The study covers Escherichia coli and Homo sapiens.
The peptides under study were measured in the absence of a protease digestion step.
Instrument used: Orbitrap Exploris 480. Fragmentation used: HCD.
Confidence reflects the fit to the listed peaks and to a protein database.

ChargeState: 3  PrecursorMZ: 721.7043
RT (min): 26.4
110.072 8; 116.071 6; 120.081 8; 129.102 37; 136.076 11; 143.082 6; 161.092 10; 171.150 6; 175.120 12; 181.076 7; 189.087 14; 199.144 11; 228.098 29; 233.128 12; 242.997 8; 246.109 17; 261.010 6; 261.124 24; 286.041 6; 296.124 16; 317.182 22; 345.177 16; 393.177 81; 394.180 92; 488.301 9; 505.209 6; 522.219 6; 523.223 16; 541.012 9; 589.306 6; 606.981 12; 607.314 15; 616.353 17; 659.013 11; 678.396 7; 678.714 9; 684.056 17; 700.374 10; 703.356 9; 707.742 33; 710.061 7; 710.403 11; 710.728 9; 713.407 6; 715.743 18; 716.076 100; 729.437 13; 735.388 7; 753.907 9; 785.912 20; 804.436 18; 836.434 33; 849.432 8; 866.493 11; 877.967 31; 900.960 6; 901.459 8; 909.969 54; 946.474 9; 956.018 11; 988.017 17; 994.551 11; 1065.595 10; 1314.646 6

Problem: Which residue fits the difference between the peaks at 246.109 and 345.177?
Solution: That is a gap of 99.068, so it matches valine (V) (residue mass 99.068).

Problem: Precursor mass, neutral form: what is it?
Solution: Subtract 1.00728 from the m/z and multiply the result by 3: 2162.091 Da.

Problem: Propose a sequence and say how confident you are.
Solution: STGVFTTM[Oxidation]EKAGAHLQGGAKR 99%

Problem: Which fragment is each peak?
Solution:
110.072  H immonium
120.081  F immonium
161.092  a2
175.120  y1
189.087  b2
228.098  b3-H2O
246.109  b3
317.182  a4
345.177  b4
488.301  y5
616.353  y6
659.013  y19^3
700.374  precursor-CH4SO^3
729.437  y7
735.388  y14^2
753.907  y15-CH4SO^2
785.912  y15^2
804.436  y16-CH4SO^2
836.434  y16^2
866.493  y8
877.967  y17-CH4SO^2
900.960  y17-H2O^2
901.459  y17-NH3^2
909.969  y17^2
956.018  y19-CH4SO^2
988.017  y19^2
994.551  y10
1065.595  y11